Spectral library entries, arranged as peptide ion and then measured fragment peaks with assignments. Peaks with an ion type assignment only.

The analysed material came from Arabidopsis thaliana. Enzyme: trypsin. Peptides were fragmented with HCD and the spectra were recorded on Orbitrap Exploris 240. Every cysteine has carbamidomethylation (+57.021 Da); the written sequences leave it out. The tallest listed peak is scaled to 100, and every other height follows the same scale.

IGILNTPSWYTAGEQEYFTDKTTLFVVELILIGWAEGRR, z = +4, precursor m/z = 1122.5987
(120.08, 22) Imm-F
(136.08, 19) Imm-Y
(143.12, 11) a2
(159.09, 19) Imm-W
(171.11, 27) b2
(175.12, 21) y1
(185.09, 13) int(PS)
(216.10, 11) int(NT)
(227.18, 9) int(IL)
(228.14, 22) int(LN)
(284.20, 100) b3
(311.17, 12) int(LNT-H2O)
(329.18, 20) int(LNT)
(353.16, 13) int(PSW-H2O)
(369.29, 15) a4
(371.17, 12) int(PSW)
(397.28, 12) b4
(398.24, 13) int(GILN)
(494.30, 16) b5-NH3
(511.33, 14) b5
(584.38, 10) a6
(594.36, 20) b6-H2O
(595.35, 35) b6-NH3
(612.37, 20) b6
(642.38, 9) y11++
(706.32, 9) int(PSWYTA)
(806.46, 9) y21+++
(879.51, 11) y15++
(880.01, 14) y15++ iso1
(909.85, 10) y23+++
(965.50, 11) b9-NH3
(986.57, 10) y17++
(995.53, 20) y25+++
(1037.11, 14) y18++
(1057.59, 12) y9
(1101.15, 31) y19++
(1114.92, 25) y29+++
(1118.33, 14) prec-NH3++++
(1118.58, 16) prec-NH3++++ iso1
(1118.84, 22) prec-NH3++++ iso2
(1158.66, 19) y20++
(1169.27, 32) y30+++
(1209.19, 25) y21++
(1231.30, 19) y31+++
(1260.31, 11) y32+++
(1282.71, 23) y22++
(1292.66, 94) y33+++
(1428.77, 16) y24++
(1484.28, 11) y25-NH3++
(1492.80, 14) y25++
(1585.84, 24) y27++
(1621.35, 18) y28++
(1671.86, 22) y29++
(1753.41, 10) y30++
Match probability: 0.99

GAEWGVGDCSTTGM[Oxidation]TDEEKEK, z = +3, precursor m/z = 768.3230
(129.07, 36) b2
(129.10, 100) y1-H2O
(130.09, 23) y1-NH3
(133.04, 7) Imm-C(cam)
(147.11, 55) y1
(159.09, 54) Imm-W
(258.11, 24) b3
(258.14, 9) y2-H2O
(276.15, 7) y2
(759.36, 44) y6-H2O
(766.31, 13) y13++
(852.35, 42) y15++
(898.39, 15) y17-CH4SO++
(901.87, 11) y16++
(930.38, 23) y17++
(1023.43, 7) y18++
(1082.45, 11) y9
(1183.50, 12) y10
Match probability: 0.99

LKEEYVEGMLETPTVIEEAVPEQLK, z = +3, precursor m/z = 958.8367
(129.10, 21) y1-H2O
(130.09, 4) y1-NH3
(136.08, 22) Imm-Y
(147.11, 8) y1
(169.13, 5) int(VP-CO)
(171.11, 9) int(AV)
(181.10, 12) int(TP-H2O)
(185.17, 6) int(VI-CO)
(197.13, 5) int(VP)
(199.11, 8) int(TP)
(201.13, 3) int(TV)
(213.16, 5) int(VI)
(215.14, 10) int(LE-CO)
(231.10, 4) int(ET)
(242.19, 5) b2
(243.14, 12) int(LE)
(260.20, 6) y2
(280.17, 8) int(PTV-H2O)
(282.15, 5) int(TPT-H2O)
(298.18, 9) int(PTV)
(300.16, 4) int(TPT)
(326.17, 3) int(VPE)
(355.16, 14) int(PEQ)
(371.23, 4) b3
(372.18, 4) int(IEE)
(388.25, 7) y3
(411.26, 4) int(PTVI)
(468.24, 5) int(PEQL)
(614.35, 100) y5
(663.33, 4) b5
(713.42, 21) y6
(726.91, 6) y13++
(762.40, 8) b6
(784.46, 17) y7
(801.89, 8) b14-H2O++
(851.43, 5) b15-H2O++
(891.45, 6) b7
(913.50, 21) y8
(948.48, 4) b8
(1024.52, 6) y9-H2O
(1042.55, 31) y9
(1079.51, 10) b9
(1155.62, 25) y10
(1170.60, 4) b21-H2O++
(1192.59, 10) b10
(1254.70, 6) y11
(1321.63, 8) b11
(1404.68, 7) b12-H2O
(1422.70, 15) b12
(1452.80, 10) y13
Match probability: 0.99